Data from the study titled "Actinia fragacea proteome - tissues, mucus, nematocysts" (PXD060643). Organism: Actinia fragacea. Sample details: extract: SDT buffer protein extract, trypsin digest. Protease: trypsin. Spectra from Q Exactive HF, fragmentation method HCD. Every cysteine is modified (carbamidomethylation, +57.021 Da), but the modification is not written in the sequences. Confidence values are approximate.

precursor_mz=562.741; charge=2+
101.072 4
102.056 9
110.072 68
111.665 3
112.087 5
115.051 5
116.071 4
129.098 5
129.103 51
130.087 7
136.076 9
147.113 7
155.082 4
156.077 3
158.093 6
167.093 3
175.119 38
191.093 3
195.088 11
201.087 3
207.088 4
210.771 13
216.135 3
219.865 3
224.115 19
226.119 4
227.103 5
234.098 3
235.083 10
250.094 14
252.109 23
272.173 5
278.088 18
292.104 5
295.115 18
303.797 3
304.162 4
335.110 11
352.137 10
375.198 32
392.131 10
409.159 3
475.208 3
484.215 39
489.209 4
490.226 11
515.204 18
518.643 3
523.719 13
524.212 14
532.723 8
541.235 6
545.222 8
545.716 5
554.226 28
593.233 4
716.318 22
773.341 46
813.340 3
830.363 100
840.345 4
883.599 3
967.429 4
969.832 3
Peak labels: y1 +R at 175.119; y2 +E at 304.162; y3 +A at 375.198; y4 +D at 490.226; y6 +PE at 716.318; y7 +G at 773.341; y8 +G at 830.363; y9 +H at 967.429; y9 2+ at 484.215; b2 +[Carbamyl]-NH at 295.115; b3 +G at 352.137; b4 +G at 409.159; y1-NH3 at 158.093; y8-NH3 at 813.340; y9-H2O 2+ at 475.208; b2-NH3 at 278.088; b3-NH3 at 335.110; b4-NH3 at 392.131; prec-NH3 2+ at 554.226; GG internal at 115.051; GP internal at 155.082; HG-CO internal at 167.093; HG internal at 195.088; AE internal at 201.087; PE internal at 227.103; HGG internal at 252.109; imm(E) at 102.056; imm(H) at 110.072; imm(R-NH3) at 112.087
ID: [Carbamyl]-NHGGPEDAER
Confidence: moderate
Measured neutral mass: 1123.467 Da